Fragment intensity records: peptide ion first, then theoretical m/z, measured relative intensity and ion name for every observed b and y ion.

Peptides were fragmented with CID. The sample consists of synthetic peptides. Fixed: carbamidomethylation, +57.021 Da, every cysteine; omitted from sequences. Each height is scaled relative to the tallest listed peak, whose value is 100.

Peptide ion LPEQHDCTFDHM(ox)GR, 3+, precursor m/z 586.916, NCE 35
175.119 1 y1
190.092 1 y3^2
211.144 2 b2
232.140 2 y2
258.621 10 y4^2
303.156 1 b5^2
316.134 2 y5^2
340.187 6 b3
360.669 2 b6^2
379.176 6 y3
389.669 4 y6^2
440.193 7 y7^2
468.245 12 b4
516.235 22 y4
520.208 34 y8^2
564.743 11 b9^2
577.721 100 y9^2
605.304 3 b5
622.256 8 b10^2
631.262 15 y5
646.251 31 y10^2
690.786 5 b11^2
710.280 19 y11^2
720.331 17 b6
764.303 5 b12^2
774.801 41 y12^2
778.330 8 y6
792.814 4 b13^2
823.328 43 y13^2
879.378 3 y7
880.362 3 b7
981.409 3 b8
1039.408 1 y8
1128.478 1 b9
1154.435 1 y9
1243.505 6 b10

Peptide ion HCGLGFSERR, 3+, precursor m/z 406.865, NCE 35
166.114 15 y2^2
175.119 6 y1
178.063 1 b3^2
230.635 1 y3^2
263.116 1 b5^2
274.151 2 y4^2
298.097 13 b2
331.220 9 y2
347.685 3 y5^2
355.118 3 b3
376.196 5 y6^2
380.166 1 b7^2
432.738 2 y7^2
444.687 1 b8^2
460.263 1 y3
461.249 47 y8^2
468.202 2 b4
522.738 7 b9^2
525.224 6 b5
541.264 100 y9^2
547.295 2 y4
672.292 2 b6
694.363 1 y5
751.385 1 y6
759.324 1 b7
864.469 1 y7
888.367 4 b8

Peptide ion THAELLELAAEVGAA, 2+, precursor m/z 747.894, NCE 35
218.114 1 y3
239.114 1 b2
310.151 1 b3
317.182 9 y4
397.706 1 b7^2
439.194 2 b4
446.225 8 y5
454.248 2 b8^2
489.766 6 b9^2
517.262 14 y6
525.285 9 b10^2
552.278 4 b5
588.299 13 y7
589.806 34 b11^2
639.340 43 b12^2
665.362 15 b6
667.851 63 b13^2
697.370 5 y14^2
701.383 13 y8
703.370 100 b14^2
794.404 14 b7
830.425 7 y9
907.488 22 b8
943.509 4 y10
978.525 28 b9
1049.563 20 b10
1056.594 1 y11
1178.605 27 b11
1185.636 1 y12
1256.673 1 y13
1277.674 13 b12
1334.695 3 b13

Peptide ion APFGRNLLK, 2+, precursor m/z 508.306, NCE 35
147.113 5 y1
169.097 5 b2
244.166 1 y4^2
260.197 10 y2
316.166 3 b3
322.169 1 b6^2
322.216 1 y5^2
350.727 1 y6^2
373.187 3 b4
373.281 3 y3
378.711 14 b7^2
424.261 26 y7^2
435.253 12 b8^2
472.787 84 y8^2
487.324 5 y4
529.288 4 b5
643.331 8 b6
643.425 8 y5
700.446 21 y6
756.415 33 b7
847.515 26 y7
869.499 100 b8
944.568 2 y8

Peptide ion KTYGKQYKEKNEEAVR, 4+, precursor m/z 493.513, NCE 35
173.116 1 y3^2
175.119 5 y1
193.448 1 b5^3
197.110 1 b3^2
230.150 3 b2
236.134 1 b6^3
274.187 3 y2
289.668 1 b5^2
302.158 1 y5^2
325.502 1 y8^3
333.187 1 b8^3
345.224 24 y3
359.180 3 y6^2
368.200 1 y9^3
376.201 1 b9^3
393.213 2 b3
418.900 4 b10^3
422.554 29 y10^3
435.229 5 b7^2
450.235 4 b4
465.241 20 y11^3
474.267 41 y4
487.749 4 y8^2
499.277 2 b8^2
507.939 5 y12^3
542.942 6 b13^3
551.796 14 y9^2
563.798 12 b9^2
566.621 3 b14^3
578.330 13 b5
581.300 100 y14^3
599.644 5 b15^3
603.310 23 y5
627.846 5 b10^2
633.328 38 y10^2
697.357 10 y11^2
706.388 1 b6
717.353 12 y6
789.915 23 y13^2
845.448 2 y7
849.428 1 b14^2
869.452 1 b7
871.447 1 y14^2
974.490 2 y8
1102.585 1 y9
1126.589 1 b9
1265.648 1 y10

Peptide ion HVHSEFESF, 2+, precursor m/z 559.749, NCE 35
166.086 4 y1
231.116 1 b4^2
237.135 2 b2
253.118 20 y2
295.638 1 b5^2
369.172 9 b6^2
374.194 2 b3
382.161 2 y3
433.693 31 b7^2
441.685 1 y7^2
461.226 1 b4
477.209 100 b8^2
491.219 1 y8^2
529.229 4 y4
590.268 10 b5
658.272 1 y5
737.337 11 b6
745.304 2 y6
866.379 35 b7
882.363 1 y7
953.411 6 b8
981.431 1 y8

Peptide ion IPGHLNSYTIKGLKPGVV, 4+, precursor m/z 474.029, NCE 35
203.116 2 b4^2
211.144 8 b2
217.155 2 y2
250.166 1 y5^2
259.658 5 b5^2
266.513 1 y8^3
268.166 1 b3
274.176 3 y3
304.208 4 y9^3
316.679 6 b6^2
335.218 6 y7^2
360.195 9 b7^2
371.229 18 y4
392.245 6 y11^3
399.266 24 y8^2
405.224 27 b4
408.896 7 b11^3
421.255 5 y12^3
441.727 41 b8^2
459.270 36 y13^3
465.598 25 b13^3
492.251 11 b9^2
499.324 10 y5
506.332 21 y10^2
508.296 3 b14^3
518.309 11 b5
540.647 13 b15^3
542.651 100 y15^3
548.793 9 b10^2
559.654 4 b16^3
612.840 15 b11^2
631.379 55 y12^2
632.352 7 b6
641.351 17 b12^2
669.429 64 y7
688.401 53 y13^2
697.893 10 b13^2
719.383 3 b7
744.943 41 y14^2
797.524 9 y8
810.467 1 b15^2
813.472 5 y15^2
838.978 1 b16^2
841.983 4 y16^2
882.447 1 b8
890.509 1 y17^2
910.608 1 y9
983.495 21 b9
1011.656 1 y10
1096.579 4 b10
1174.719 1 y11

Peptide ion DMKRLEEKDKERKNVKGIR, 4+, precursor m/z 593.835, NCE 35
173.116 1 y3^2
175.119 7 y1
188.088 1 b3^2
229.482 1 y6^3
237.163 2 y4^2
247.075 1 b2
258.471 3 b6^3
266.139 2 b4^2
272.180 2 y7^3
288.203 2 y2
301.485 1 b7^3
324.214 3 y8^3
343.719 5 y6^2
344.183 5 b8^3
345.224 11 y3
367.228 2 y9^3
375.170 3 b3
382.525 3 b9^3
387.202 2 b6^2
407.767 6 y7^2
409.926 29 y10^3
425.224 3 b10^3
448.269 30 y11^3
451.724 5 b7^2
473.319 12 y4
485.817 30 y8^2
490.967 47 y12^3
515.771 33 b8^2
520.272 15 b12^3
531.271 20 b4
533.981 99 y13^3
550.338 28 y9^2
562.970 23 b13^3
572.388 36 y5
573.285 92 b9^2
576.995 46 y14^3
600.984 6 b14^3
614.386 100 y10^2
614.690 100 y15^3
637.332 17 b10^2
644.355 10 b5
666.724 21 y16^3
671.899 62 y11^2
676.705 34 b16^3
686.431 14 y6
701.853 12 b11^2
733.407 38 b18^3
735.947 21 y12^2
773.397 37 b6
779.904 5 b12^2
800.468 15 y13^2
814.526 9 y7
843.951 5 b13^2
900.973 3 b14^2
902.440 22 b7
921.531 2 y15^2
950.507 2 b15^2
970.627 2 y8
1014.555 1 b16^2
1030.535 4 b8
1043.065 1 b17^2
1063.630 1 y17^2
1145.562 4 b9
1402.699 1 b11

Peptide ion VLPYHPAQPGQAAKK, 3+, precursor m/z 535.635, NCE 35
209.145 1 y4^2
213.160 8 b2
273.174 1 y5^2
275.208 1 y2
310.213 1 b3
346.245 1 y3
350.211 1 y7^2
354.197 1 b6^2
389.716 1 b7^2
417.282 1 y4
453.745 1 b8^2
473.276 1 b4
498.285 1 y10^2
545.341 1 y5
566.815 2 y11^2
594.812 1 b11^2
602.362 1 y6
610.335 1 b5
630.330 1 b12^2
648.346 1 y12^2
665.849 1 b13^2
696.873 100 y13^2
699.415 1 y7
707.388 1 b6
753.415 1 y14^2
827.473 1 y8
898.510 1 y9
906.483 1 b8
995.563 1 y10
1060.557 1 b10
1132.622 1 y11
1259.653 1 b12

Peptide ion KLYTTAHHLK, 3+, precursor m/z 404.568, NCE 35
147.113 16 y1
199.132 8 y3^2
203.128 1 b3^2
242.186 8 b2
260.197 6 y2
267.661 15 y4^2
303.180 6 y5^2
304.176 3 b5^2
339.695 5 b6^2
397.256 15 y3
404.227 3 y7^2
405.250 1 b3
408.224 1 b7^2
476.754 29 b8^2
485.759 40 y8^2
533.296 40 b9^2
534.315 95 y4
542.301 100 y9^2
605.352 5 y5
607.345 3 b5
678.382 5 b6
706.399 4 y6
807.447 4 y7
815.441 1 b7
952.500 1 b8
970.510 1 y8

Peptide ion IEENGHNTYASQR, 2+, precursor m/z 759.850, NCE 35
243.134 6 b2
303.178 7 y2
340.654 1 b6^2
390.210 12 y3
448.199 1 b8^2
461.247 34 y4
486.219 3 b4
488.733 9 y8^2
543.241 14 b5
565.249 8 b10^2
574.266 48 y10^2
624.310 45 y5
638.787 100 y11^2
680.300 41 b6
703.308 62 y12^2
725.358 54 y6
794.343 28 b7
839.401 73 y7
895.390 14 b8
976.460 31 y8
1033.481 37 y9
1058.454 8 b9
1129.491 24 b10
1147.524 21 y10
1216.523 14 b11
1276.567 13 y11
1344.582 12 b12